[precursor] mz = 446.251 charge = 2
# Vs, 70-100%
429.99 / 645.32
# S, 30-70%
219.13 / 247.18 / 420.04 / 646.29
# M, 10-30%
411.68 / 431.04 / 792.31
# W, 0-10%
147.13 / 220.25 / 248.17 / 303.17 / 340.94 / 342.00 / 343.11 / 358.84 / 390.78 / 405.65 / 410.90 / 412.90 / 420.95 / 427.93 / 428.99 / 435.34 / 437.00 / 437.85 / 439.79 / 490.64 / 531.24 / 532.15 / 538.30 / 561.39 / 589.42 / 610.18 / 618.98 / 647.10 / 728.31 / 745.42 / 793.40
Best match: VFNEVGVK
Reliability: very high
Other candidates: none found
Mods: none | Monoisotopic mass: 890.4862 Da | Bonds covered: 5 of 7 | Source protein: Trimethylamine methyltransferase (B2M23_02255, A0AAC9QRJ9) | Protein positions: 26-33 | Species: Eubacterium limosum | Measured neutral mass: 890.487 Da | Stretches of unproven order: E4-V5, G6-V7
Peaks accounted for:
* 645.32 = y6+
* 219.13 = a2+
* 247.18 = b2+
* 792.31 = y7+
* 531.24 = y5+
* 793.40 = y7+ isotope
* 303.17 = y3+
* 745.42 = b7+
* 589.42 = b5+
* 728.31 = b7-NH3+
* 532.15 = y5+ isotope
* 147.13 = y1+

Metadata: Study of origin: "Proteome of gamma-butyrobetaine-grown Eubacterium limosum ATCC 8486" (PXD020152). The specimen is from Eubacterium limosum. Conditions of this sample: strain: ATCC 8486; genome: CP019962.1; material: cells; treatment: gamma-butyrobetaine as growth substrate; dose: 50 mM; medium: defined anaerobic low salt medium. The proteins underwent trypsin digestion. Data were collected on Orbitrap Fusion. Fragments were measured at unit resolution, so match them within 0.5 m/z.